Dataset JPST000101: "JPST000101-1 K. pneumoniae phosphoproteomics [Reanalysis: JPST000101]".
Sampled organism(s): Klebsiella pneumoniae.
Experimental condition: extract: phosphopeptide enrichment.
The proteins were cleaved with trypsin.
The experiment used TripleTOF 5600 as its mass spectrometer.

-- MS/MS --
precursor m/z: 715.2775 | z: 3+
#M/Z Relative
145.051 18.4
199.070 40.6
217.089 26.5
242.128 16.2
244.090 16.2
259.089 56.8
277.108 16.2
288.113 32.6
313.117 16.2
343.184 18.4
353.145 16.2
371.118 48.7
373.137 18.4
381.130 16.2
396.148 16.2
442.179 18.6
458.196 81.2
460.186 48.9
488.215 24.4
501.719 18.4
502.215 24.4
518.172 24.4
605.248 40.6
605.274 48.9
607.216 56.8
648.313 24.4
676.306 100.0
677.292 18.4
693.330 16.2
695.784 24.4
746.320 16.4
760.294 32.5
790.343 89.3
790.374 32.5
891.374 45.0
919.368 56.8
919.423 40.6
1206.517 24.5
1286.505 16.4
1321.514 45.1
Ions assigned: 277.108 [y2], 607.216 [y6], 458.196 [b3], 605.274 [b4], 676.306 [b5], 790.343 [b6], 1206.517 [b10], 1321.514 [b11], 259.089 [y2-H2O], 518.172 [y5-H2O], 501.719 [b8-H2O^2+], 502.215 [b8-NH3^2+], 695.784 [b12-H2O^2+], 760.294 [b13-H2O^2+], 244.090 [int NE], 373.137 [int EAGD]
Proposed sequence: (+57.02)-REDFANETADDSEAGDSEE, probability 0.35
Measured neutral mass: 2142.811 Da